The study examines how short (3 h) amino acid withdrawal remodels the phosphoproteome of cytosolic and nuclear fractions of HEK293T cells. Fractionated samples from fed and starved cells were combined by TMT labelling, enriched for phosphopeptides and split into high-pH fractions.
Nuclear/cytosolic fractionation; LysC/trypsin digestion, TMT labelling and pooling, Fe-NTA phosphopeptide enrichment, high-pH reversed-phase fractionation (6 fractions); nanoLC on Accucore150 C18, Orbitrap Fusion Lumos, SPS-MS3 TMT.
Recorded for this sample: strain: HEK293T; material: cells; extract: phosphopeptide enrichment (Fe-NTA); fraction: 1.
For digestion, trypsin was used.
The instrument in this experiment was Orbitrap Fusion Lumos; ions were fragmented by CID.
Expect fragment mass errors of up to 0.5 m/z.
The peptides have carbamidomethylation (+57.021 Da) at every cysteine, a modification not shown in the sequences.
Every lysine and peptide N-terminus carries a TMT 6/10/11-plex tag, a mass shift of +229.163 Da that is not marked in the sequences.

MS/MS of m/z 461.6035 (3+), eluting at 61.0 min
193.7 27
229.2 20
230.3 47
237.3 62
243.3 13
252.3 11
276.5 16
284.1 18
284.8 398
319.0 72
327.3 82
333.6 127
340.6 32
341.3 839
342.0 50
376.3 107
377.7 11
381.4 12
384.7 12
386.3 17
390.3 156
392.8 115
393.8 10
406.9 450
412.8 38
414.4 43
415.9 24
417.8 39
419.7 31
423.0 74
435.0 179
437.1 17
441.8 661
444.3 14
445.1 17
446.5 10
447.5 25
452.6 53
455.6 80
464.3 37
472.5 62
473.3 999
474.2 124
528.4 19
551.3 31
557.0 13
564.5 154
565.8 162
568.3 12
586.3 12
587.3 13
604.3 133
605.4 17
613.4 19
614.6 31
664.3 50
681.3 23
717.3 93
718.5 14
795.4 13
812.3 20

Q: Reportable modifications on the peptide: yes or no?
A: Yes, the following: phosphorylation on T3.

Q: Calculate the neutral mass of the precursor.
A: Computed: 1381.789 Da. Method: (m/z − 1.00728) × 3.

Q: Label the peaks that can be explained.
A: y1 +K = 376.3, y2 +P = 473.3, y2(2+) = 237.3, y3 +M = 604.3, y4 +I = 717.3, b1(2+) +R = 193.7, b3(2+) +VT[+79.9663] = 333.6, b4(2+) +I = 390.3, b3-H3PO4(2+) = 284.8, b4-H3PO4 = 681.3, b4-H3PO4(2+) = 341.3, b5-H3PO4(2+) = 406.9, y2 isotope = 474.2, y3 isotope = 605.4, y4 isotope = 718.5

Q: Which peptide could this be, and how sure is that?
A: RVT[+79.9663]IMPK, probability 99%